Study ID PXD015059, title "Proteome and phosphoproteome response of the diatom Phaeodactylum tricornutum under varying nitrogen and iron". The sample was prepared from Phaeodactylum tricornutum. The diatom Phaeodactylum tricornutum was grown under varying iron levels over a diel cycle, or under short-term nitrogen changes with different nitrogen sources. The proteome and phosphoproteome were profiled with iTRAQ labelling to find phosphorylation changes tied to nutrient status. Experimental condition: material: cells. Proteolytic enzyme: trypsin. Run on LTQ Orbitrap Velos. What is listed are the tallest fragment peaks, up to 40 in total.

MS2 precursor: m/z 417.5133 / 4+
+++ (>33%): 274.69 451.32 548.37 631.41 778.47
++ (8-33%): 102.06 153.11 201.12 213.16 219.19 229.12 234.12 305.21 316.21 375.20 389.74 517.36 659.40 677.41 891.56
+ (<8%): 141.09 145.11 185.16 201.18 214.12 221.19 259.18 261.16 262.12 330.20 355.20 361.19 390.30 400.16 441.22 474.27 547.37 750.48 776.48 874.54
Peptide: (itraq8)-LVNFLVEPK(itraq8)
Estimated confidence: 0.99
PTMs: an iTRAQ 8-plex tag on the N-terminus and an iTRAQ 8-plex tag on K9; Chemical formula: C65[13C]14H131N17[15N]2O19; Calculated mass: 1666.0279 Da; Cleavages seen: 7 of 8; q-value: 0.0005; Source protein: Translocation protein SEC62 (PHATRDRAFT_47099, B7G2F8); Order not shown by the fragments: L1-V2
Interpreted peaks:
- Imm-E, 102.06
- int LV-CO, 185.16
- int VE-CO, 201.12
- int LV, 213.16
- int VN, 214.12
- int VE, 229.12
- int NF-CO, 234.12
- int FL, 261.16
- int NF, 262.12
- y2++, 274.69
- cleaved tag, 305.21
- y3-H2O++, 330.20
- int VNF, 361.19
- int NFL, 375.20
- a1, 390.30
- y1, 451.32
- int VNFL, 474.27
- b2, 517.36
- y2, 548.37
- b3, 631.41
- y3-H2O, 659.40
- y3, 677.41
- a4, 750.48
- y4, 776.48
- b4, 778.47
- b5-NH3, 874.54
- b5, 891.56